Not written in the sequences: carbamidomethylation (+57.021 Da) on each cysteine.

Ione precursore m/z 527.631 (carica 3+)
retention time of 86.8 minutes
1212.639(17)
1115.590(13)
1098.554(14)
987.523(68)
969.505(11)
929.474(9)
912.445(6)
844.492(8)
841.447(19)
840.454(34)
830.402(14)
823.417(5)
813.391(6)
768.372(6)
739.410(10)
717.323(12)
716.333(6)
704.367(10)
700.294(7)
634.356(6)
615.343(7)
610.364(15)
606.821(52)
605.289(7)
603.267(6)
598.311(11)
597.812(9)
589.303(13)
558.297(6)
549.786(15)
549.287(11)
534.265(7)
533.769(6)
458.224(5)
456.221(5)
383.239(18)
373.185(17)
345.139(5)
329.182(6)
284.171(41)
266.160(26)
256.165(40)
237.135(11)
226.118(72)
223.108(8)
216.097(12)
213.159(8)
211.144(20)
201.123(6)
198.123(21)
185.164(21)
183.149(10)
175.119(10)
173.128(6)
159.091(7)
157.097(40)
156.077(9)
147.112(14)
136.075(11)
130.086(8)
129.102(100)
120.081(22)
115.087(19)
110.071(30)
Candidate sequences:
1) GVVLPQFTENIVHK [very high]
Mods: none
Formula: C73H117N19O20
Share of listed intensity explained: 77%
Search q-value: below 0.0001
Protein match: Sulfotransferase domain-containing protein (MEDL_15578, A0A8S3R715)
Location: 135-148
Organism: Mytilus edulis
Neutral mass: 1579.871 Da
Peak identities: 147.112 = y1, 284.171 = y2, 383.239 = y3, 610.364 = y5, 739.410 = y6, 840.454 = y7, 987.523 = y8, 1115.590 = y9, 558.297 = y9++, 1212.639 = y10, 606.821 = y10++, 157.097 = b2, 256.165 = b3, 130.086 = y1-NH3, 266.160 = y2-H2O, 969.505 = y8-H2O, 1098.554 = y9-NH3, 549.287 = y9-H2O++, 549.786 = y9-NH3++, 597.812 = y10-H2O++, 598.311 = y10-NH3++, 129.102 = a2, 183.149 = internal LP-CO, 185.164 = internal VL-CO, 198.123 = internal PQ-CO, 211.144 = internal LP, 213.159 = internal VL, 226.118 = internal PQ, 237.135 = internal VH, 345.139 = internal TEN, 373.185 = internal PQF, 458.224 = internal TENI, 717.323 = internal PQFTEN, 110.071 = immonium H, 120.081 = immonium F

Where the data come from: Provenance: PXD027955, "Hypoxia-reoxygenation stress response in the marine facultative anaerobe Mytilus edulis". Species sampled: Mytilus edulis. The study tests how isolated mitochondria of the blue mussel respond to acute hypoxia-reoxygenation stress (10 min anoxia then 15 min reoxygenation) compared with normoxic controls. Enriched mitochondrial phosphoproteins were analysed by label-free LC-MS/MS in five biological replicates per condition. Recorded for this sample: material: digestive gland mitochondria; extract: phosphoprotein enrichment; treatment: normoxic control. Protease: trypsin. The experiment used Q Exactive as its mass spectrometer.